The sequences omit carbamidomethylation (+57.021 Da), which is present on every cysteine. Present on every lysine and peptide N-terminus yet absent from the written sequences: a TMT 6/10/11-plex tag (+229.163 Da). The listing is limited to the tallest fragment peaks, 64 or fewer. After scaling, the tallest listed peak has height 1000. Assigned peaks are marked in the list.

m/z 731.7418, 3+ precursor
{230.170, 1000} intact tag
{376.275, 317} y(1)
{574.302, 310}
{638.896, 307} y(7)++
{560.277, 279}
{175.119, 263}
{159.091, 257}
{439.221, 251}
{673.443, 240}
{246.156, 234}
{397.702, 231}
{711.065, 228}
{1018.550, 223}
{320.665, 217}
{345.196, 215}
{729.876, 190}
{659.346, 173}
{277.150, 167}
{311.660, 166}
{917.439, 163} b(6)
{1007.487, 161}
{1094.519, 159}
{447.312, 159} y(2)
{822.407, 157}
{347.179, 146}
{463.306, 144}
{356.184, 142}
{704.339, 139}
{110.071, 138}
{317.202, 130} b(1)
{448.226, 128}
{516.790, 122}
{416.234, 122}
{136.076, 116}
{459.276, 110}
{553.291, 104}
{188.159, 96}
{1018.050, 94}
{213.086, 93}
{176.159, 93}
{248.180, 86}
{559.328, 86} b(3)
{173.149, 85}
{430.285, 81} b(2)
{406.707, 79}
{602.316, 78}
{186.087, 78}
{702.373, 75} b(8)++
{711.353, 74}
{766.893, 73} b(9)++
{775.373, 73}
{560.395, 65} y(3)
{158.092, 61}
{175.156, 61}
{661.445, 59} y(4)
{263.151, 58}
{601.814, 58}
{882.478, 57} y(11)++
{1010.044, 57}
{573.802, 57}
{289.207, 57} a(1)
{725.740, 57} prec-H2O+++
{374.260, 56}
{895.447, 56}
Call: SLENEDKEETLAK
Est. probability: 99%
Modifications: only the fixed ones; Molecular formula: C86[13C]12H164N19[15N]3O33; Precursor mass error: -5.0 ppm; Cleavages seen: 9 of 12; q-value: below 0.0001; Protein: Microtubule-actin cross-linking factor 1, isoforms 1/2/3/4 (Macf1, Q9QXZ0)

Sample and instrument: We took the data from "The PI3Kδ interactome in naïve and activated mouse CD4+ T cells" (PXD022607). Sample organism: Mus musculus. The sample: material: CD4+ T cell blasts; extract: streptavidin affinity purification; mixed: p110δ-AviTag vs control pull-down, unstimulated vs TCR-stimulated. Enzyme used for proteolysis: trypsin. For these measurements the instrument was Q Exactive Plus and fragmentation was done by HCD.